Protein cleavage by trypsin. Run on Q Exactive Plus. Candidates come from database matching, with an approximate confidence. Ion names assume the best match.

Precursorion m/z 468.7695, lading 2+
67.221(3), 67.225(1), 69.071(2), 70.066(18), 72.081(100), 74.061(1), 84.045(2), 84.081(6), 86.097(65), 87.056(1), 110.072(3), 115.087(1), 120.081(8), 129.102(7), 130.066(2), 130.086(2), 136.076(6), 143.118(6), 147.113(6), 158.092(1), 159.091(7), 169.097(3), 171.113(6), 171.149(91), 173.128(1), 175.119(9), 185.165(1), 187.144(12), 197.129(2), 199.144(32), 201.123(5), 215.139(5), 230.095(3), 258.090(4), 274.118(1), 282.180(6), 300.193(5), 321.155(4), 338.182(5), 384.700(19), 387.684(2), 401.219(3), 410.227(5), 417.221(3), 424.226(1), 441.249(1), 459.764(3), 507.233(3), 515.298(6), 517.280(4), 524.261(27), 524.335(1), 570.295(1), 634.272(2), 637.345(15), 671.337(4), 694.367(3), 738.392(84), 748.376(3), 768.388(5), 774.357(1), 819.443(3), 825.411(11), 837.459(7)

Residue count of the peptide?
7 residues in total.

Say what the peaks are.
[(72.081, "immonium V"), (74.061, "immonium T"), (86.097, "immonium L/I"), (136.076, "immonium Y"), (158.092, "y1-NH3"), (159.091, "immonium W"), (171.149, "a2"), (173.128, "int VT-CO"), (175.119, "y1"), (187.144, "int TL-CO"), (197.129, "int TL-H2O"), (199.144, "b2"), (201.123, "int VT"), (215.139, "int TL"), (282.180, "b3-H2O"), (300.193, "b3"), (321.155, "y2-NH3"), (338.182, "y2"), (401.219, "int TLW"), (410.227, "y6-H2O^2"), (459.764, "parent-H2O^2"), (507.233, "y3-NH3"), (524.261, "y3"), (637.345, "y4"), (738.392, "y5"), (819.443, "y6-H2O"), (837.459, "y6")]

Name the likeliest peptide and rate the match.
VVTLWYR
Certainty: 99%